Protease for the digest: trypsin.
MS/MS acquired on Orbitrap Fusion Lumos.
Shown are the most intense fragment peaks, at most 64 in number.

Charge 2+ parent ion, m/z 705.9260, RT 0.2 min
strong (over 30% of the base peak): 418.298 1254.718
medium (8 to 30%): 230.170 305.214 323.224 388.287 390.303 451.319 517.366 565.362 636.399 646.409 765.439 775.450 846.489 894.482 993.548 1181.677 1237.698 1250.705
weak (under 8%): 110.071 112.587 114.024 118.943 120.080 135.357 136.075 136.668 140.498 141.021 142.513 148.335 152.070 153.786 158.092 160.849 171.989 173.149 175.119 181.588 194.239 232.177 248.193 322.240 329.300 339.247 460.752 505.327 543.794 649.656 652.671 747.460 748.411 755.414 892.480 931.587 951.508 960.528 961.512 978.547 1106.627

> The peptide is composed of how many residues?
7 amino acid residues.

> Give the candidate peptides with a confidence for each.
(tmtpro)-IVEEANK(tmtpro), 99%

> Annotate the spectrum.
[(305.214, "whole tag"), (390.303, "a1"), (418.298, "b1"), (451.319, "y1"), (517.366, "b2"), (565.362, "y2"), (636.399, "y3"), (646.409, "b3"), (747.460, "a4"), (748.411, "y4-NH3"), (765.439, "y4"), (775.450, "b4"), (846.489, "b5"), (894.482, "y5"), (960.528, "b6"), (993.548, "y6")]

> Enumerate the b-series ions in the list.
b1, b2, b3, b4, b5 and b6.

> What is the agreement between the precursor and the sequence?
The theoretical value, m/z 705.9260, yields a relative error of -0.1 ppm.

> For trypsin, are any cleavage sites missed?
Missed sites: 0.

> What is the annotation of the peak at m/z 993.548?
Peak m/z 993.548 -> y6: the last 6 residues (VEEANK), charge 1+.